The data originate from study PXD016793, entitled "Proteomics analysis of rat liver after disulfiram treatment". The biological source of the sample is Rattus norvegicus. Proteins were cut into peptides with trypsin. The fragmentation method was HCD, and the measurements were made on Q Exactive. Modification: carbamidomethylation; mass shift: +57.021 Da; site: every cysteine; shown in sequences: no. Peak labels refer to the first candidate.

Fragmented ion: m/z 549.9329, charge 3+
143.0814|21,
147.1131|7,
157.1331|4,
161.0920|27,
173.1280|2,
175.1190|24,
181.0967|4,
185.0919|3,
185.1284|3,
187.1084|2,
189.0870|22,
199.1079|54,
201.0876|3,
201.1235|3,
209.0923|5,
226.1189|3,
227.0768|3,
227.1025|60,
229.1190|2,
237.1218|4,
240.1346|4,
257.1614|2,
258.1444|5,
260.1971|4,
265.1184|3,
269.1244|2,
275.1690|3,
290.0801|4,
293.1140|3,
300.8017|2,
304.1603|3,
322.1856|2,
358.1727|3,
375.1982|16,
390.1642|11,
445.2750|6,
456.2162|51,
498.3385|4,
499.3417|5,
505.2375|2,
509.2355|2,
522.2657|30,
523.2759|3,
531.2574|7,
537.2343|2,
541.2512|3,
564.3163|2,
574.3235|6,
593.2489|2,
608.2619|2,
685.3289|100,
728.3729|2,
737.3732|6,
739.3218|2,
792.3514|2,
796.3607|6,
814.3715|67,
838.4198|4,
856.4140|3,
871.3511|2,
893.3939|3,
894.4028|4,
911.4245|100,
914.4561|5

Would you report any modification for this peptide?
No modifications to list.

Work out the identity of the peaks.
y1 +K at 147.1131, y2 +Q at 275.1690, y4 +GI at 445.2750, y5 +E at 574.3235, y6 +Y at 737.3732, y7 +T at 838.4198, b2 +TP at 199.1079, b7 at 739.3218, b9 +AT at 911.4245, y2-H2O at 257.1614, y2-NH3 at 258.1444, b2-H2O at 181.0967, b8-H2O at 792.3514, b9-H2O at 893.3939, b9-H2O iso1 at 894.4028

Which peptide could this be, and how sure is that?
TPQPEEGATYEGIQK
P(correct): 99%

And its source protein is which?
10-formyltetrahydrofolate dehydrogenase (Aldh1l2, A0A8I5ZRH3), residues 213 to 227; the same sequence is also encoded elsewhere (other genes: 1).